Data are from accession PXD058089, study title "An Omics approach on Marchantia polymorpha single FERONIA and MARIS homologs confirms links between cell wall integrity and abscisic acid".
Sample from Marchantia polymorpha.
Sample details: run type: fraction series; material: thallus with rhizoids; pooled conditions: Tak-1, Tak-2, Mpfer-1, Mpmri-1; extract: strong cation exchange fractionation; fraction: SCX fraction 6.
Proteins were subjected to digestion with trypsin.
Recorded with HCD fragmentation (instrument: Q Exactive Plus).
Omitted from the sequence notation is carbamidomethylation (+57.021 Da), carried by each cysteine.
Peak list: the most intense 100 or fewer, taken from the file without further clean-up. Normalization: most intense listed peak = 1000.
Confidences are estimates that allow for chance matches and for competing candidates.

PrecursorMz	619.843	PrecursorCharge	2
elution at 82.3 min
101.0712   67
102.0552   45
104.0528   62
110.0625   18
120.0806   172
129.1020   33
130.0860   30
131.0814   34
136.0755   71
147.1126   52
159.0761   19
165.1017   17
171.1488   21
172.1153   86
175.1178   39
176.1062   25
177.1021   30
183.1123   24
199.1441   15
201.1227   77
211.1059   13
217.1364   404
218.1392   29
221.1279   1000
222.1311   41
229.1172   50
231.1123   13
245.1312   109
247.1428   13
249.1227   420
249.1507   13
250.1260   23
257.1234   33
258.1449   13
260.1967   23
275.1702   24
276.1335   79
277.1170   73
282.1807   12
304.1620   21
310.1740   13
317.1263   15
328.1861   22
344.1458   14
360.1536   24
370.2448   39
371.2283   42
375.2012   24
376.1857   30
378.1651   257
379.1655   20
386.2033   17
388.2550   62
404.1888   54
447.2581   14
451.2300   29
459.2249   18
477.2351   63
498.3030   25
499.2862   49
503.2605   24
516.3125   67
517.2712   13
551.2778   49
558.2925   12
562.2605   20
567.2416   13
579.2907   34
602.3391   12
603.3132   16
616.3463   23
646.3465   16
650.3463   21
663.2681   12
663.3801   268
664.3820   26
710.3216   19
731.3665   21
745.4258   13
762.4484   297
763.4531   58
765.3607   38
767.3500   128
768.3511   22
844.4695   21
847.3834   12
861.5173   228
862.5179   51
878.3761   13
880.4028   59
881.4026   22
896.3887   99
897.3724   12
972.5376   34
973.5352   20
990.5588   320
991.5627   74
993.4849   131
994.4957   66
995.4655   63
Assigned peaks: {"147.1126": "y1 +K", "260.1967": "y2 +L", "388.2550": "y3 +Q", "516.3125": "y4 +Q", "663.3801": "y5 +F", "762.4484": "y6 +V", "861.5173": "y7 +V", "990.5588": "y8 +E", "249.1227": "b2 +TF", "378.1651": "b3 +E", "477.2351": "b4 +V", "129.1020": "y1-18", "130.0860": "y1-17", "370.2448": "y3-18", "371.2283": "y3-17", "498.3030": "y4-18", "499.2862": "y4-17", "745.4258": "y6-17", "231.1123": "b2-18", "360.1536": "b3-18", "459.2249": "b4-18", "558.2925": "b5-18", "221.1279": "a2", "171.1488": "int VV-28", "199.1441": "int VV", "201.1227": "int EV-28", "211.1059": "int EV-18", "229.1172": "int EV", "247.1428": "int VF", "257.1234": "int QQ", "276.1335": "int FQ", "277.1170": "int FE", "310.1740": "int EVV-18", "328.1861": "int EVV", "375.2012": "int VFQ", "376.1857": "int FEV", "404.1888": "int FQQ", "503.2605": "int VFQQ", "101.0712": "imm. Q", "102.0552": "imm. E", "120.0806": "imm. F", "222.1311": "a2 isotope", "250.1260": "b2 isotope", "379.1655": "b3 isotope", "664.3820": "y5 isotope", "763.4531": "y6 isotope", "862.5179": "y7 isotope", "991.5627": "y8 isotope"}
Peptide matches:
#1 TFEVVFQQLK (very strong)
PTMs: none
Calculated monoisotopic mass: 1237.6707 Da
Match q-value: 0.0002
Taxon: Marchantia polymorpha
Observed mass: 1237.671 Da
Another precursor seems to contribute: SAENSLYVVEGMQFER (3+), giving b2 159.0761, y1 175.1178, y2 304.1620, y3 451.2300, y4 579.2907, y6 767.3500, y7 896.3887, y8 995.4655